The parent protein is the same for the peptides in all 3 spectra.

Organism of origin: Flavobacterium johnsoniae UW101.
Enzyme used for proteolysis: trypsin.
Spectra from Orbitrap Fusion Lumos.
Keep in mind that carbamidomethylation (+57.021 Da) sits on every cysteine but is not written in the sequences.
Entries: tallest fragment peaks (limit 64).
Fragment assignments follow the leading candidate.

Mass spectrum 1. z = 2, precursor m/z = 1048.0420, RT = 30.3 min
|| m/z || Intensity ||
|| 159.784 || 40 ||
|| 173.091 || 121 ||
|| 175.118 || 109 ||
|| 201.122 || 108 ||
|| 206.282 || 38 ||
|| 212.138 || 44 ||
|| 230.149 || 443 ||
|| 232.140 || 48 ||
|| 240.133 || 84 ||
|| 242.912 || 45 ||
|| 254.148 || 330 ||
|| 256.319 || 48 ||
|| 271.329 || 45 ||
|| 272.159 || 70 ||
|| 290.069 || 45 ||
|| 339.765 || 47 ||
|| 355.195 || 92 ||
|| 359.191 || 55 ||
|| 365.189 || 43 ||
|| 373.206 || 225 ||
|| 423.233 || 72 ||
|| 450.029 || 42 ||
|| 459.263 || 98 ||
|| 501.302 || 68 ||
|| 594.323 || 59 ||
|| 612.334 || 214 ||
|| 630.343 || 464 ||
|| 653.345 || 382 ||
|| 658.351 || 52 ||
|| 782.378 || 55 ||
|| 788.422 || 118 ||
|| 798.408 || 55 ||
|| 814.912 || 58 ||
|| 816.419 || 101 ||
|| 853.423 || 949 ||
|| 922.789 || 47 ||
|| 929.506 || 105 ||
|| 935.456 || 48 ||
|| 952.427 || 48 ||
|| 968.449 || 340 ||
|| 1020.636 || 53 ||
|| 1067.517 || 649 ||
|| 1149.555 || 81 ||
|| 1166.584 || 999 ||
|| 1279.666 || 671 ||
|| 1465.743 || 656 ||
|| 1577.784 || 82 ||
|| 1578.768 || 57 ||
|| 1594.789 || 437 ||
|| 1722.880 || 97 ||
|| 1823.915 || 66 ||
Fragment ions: y1 = 175.118, y2 = 232.140, y4 = 459.263, y6 = 653.345, y7 = 782.378, y8 = 853.423, y9 = 968.449, y10 = 1067.517, y11 = 1166.584, y12 = 1279.666, y13 = 1465.743, y14 = 1594.789, y15 = 1722.880, y16 = 1823.915, b2 = 173.091, b3 = 272.159, b4 = 373.206, b5 = 501.302, b6 = 630.343, b7 = 816.419, b8 = 929.506, y11-NH3 = 1149.555, b3-H2O = 254.148, b4-H2O = 355.195, b6-H2O = 612.334, b7-H2O = 798.408, a7 = 788.422, internal-TV = 201.122, internal-TK-H2O = 212.138, internal-TK = 230.149, internal-TKE = 359.191, internal-HNL = 365.189
Shortlist:
* ATVTKEWIVVDAEGHNLGR [99%]

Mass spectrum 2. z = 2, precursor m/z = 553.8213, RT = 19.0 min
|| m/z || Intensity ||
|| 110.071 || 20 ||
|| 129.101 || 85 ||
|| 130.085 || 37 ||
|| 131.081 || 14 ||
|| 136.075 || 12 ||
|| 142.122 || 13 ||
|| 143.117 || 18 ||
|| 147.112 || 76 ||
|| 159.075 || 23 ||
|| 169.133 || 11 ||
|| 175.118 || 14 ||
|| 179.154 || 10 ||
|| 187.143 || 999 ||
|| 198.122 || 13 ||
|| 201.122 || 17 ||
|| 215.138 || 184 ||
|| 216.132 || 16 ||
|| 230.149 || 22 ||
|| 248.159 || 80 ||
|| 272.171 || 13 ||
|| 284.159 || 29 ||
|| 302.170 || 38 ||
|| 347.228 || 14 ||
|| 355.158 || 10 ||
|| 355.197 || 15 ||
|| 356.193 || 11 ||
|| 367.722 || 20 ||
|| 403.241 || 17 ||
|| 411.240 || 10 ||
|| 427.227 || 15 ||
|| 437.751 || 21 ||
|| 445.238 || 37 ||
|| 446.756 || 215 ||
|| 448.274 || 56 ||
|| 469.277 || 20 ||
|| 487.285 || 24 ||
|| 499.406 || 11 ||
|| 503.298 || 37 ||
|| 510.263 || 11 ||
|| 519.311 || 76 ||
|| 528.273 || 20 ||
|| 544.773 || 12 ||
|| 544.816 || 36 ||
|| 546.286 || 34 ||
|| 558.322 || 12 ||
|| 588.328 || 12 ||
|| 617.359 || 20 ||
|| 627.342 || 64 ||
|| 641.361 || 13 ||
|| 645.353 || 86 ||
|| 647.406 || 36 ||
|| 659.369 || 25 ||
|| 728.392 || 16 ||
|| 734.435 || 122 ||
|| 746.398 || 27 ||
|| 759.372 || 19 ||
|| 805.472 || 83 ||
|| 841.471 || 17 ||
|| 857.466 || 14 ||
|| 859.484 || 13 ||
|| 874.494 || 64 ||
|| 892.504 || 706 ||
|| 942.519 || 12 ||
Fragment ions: y1 = 147.112, y2 = 248.159, y3 = 347.228, y4 = 448.274, y5 = 519.311, y6 = 647.406, y7 = 734.435, y7++ = 367.722, y8 = 805.472, y8++ = 403.241, y9 = 892.504, y9++ = 446.756, y10++ = 503.298, b2 = 215.138, b3 = 302.170, b6 = 588.328, b7 = 659.369, b9 = 859.484, y1-H2O = 129.101, y1-NH3 = 130.085, y2-H2O = 230.149, y9-H2O = 874.494, y9-H2O++ = 437.751, b3-H2O = 284.159, b4-H2O = 355.197, b7-H2O = 641.361, b9-H2O = 841.471, b10-H2O = 942.519, a2 = 187.143, precursor-H2O++ = 544.816, internal-SA-CO = 131.081, internal-SA = 159.075, internal-SK-H2O = 198.122, internal-IS = 201.122, internal-SK = 216.132
Shortlist:
* TISASKATVTK [99%]

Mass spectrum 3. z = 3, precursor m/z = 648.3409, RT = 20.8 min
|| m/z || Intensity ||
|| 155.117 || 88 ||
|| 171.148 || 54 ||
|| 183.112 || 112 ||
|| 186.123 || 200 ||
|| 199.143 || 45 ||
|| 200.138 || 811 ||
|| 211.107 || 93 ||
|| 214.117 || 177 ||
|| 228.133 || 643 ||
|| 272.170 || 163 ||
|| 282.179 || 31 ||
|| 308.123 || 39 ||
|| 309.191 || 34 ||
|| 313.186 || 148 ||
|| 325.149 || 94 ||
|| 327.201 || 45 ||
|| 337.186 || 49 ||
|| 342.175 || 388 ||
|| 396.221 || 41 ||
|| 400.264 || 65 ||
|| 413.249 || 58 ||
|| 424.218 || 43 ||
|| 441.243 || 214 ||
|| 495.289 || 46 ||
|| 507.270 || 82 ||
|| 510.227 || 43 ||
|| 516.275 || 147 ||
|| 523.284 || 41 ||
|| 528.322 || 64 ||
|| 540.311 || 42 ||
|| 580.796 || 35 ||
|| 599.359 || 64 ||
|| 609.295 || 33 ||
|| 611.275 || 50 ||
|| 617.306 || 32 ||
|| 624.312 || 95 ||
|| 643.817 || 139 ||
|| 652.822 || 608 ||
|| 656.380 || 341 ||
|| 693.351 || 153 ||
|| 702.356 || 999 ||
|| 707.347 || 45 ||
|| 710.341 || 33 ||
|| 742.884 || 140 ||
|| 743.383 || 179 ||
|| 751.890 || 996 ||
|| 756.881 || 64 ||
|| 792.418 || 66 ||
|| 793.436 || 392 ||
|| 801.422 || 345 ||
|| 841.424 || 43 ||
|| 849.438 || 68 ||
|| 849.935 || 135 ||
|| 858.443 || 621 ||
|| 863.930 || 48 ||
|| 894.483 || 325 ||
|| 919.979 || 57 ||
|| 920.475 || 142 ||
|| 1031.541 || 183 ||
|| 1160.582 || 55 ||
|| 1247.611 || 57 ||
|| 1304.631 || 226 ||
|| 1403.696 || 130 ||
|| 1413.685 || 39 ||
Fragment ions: y2 = 272.170, y3 = 400.264, y4 = 528.322, y5 = 599.359, y6 = 656.380, y7 = 793.436, y8 = 894.483, y9 = 1031.541, y9++ = 516.275, y10 = 1160.582, y10++ = 580.796, y11 = 1247.611, y11++ = 624.312, y12 = 1304.631, y12++ = 652.822, y13 = 1403.696, y13++ = 702.356, y14++ = 751.890, y15++ = 801.422, y16++ = 858.443, b2 = 228.133, b3 = 342.175, b4 = 441.243, b5 = 540.311, y9-H2O++ = 507.270, y12-H2O++ = 643.817, y13-H2O++ = 693.351, y14-H2O++ = 742.884, y14-NH3++ = 743.383, y15-H2O++ = 792.418, y16-H2O++ = 849.438, y16-NH3++ = 849.935, b2-NH3 = 211.107, b3-NH3 = 325.149, b4-NH3 = 424.218, b5-NH3 = 523.284, a2 = 200.138, a4 = 413.249, internal-VV-CO = 171.148, internal-NV-CO = 186.123, internal-VV = 199.143, internal-NV = 214.117, internal-NVV = 313.186, internal-LNV = 327.201
Shortlist:
* NLNVVVGSEHTHGAQKPR [99%]

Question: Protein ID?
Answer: Large ribosomal subunit protein uL13 (rplM, A5FJH1).

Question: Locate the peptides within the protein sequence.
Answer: TISASKATVTK (8-18), ATVTKEWIVVDAEGHNLGR (14-32), NLNVVVGSEHTHGAQKPR (126-143).

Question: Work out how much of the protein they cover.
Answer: covered=43; length=151 residues; coverage=28%